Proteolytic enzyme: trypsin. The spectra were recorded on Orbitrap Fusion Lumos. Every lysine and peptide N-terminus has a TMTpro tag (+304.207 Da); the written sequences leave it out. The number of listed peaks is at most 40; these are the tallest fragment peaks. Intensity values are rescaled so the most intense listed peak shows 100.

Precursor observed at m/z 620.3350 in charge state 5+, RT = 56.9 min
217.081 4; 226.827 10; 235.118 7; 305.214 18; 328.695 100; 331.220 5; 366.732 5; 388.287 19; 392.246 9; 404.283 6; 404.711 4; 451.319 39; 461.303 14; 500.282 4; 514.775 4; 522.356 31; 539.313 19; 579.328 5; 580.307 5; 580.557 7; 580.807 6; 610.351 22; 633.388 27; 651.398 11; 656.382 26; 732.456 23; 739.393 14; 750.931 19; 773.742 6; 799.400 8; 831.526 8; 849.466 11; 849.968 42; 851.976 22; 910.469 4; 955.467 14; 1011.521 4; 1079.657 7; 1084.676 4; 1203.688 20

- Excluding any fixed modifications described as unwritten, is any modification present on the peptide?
  No, none to report.

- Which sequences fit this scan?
  SFAESEIKPHVTHMDEEAK
Reliability: firm
Could also be: -

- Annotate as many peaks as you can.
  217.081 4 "none"; 226.827 10 "none"; 235.118 7 "none"; 305.214 18 "whole tag"; 328.695 100 "none"; 331.220 5 "none"; 366.732 5 "none"; 388.287 19 "none"; 392.246 9 "b1"; 404.283 6 "none"; 404.711 4 "none"; 451.319 39 "y1"; 461.303 14 "none"; 500.282 4 "none"; 514.775 4 "none"; 522.356 31 "y2"; 539.313 19 "b2"; 579.328 5 "none"; 580.307 5 "none"; 580.557 7 "none"; 580.807 6 "none"; 610.351 22 "b3"; 633.388 27 "y3-H2O"; 651.398 11 "y3"; 656.382 26 "none"; 732.456 23 "none"; 739.393 14 "b4"; 750.931 19 "b8++"; 773.742 6 "none"; 799.400 8 "y11++"; 831.526 8 "none"; 849.466 11 "none"; 849.968 42 "none"; 851.976 22 "none"; 910.469 4 "none"; 955.467 14 "b6"; 1011.521 4 "none"; 1079.657 7 "none"; 1084.676 4 "none"; 1203.688 20 "none"

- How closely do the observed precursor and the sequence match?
  +0.5 ppm, based on a calculated m/z of 620.3347.

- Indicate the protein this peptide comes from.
  Short/branched chain specific acyl-CoA dehydrogenase, mitochondrial (Bd1973, Q6MLN4), residues 27 to 45.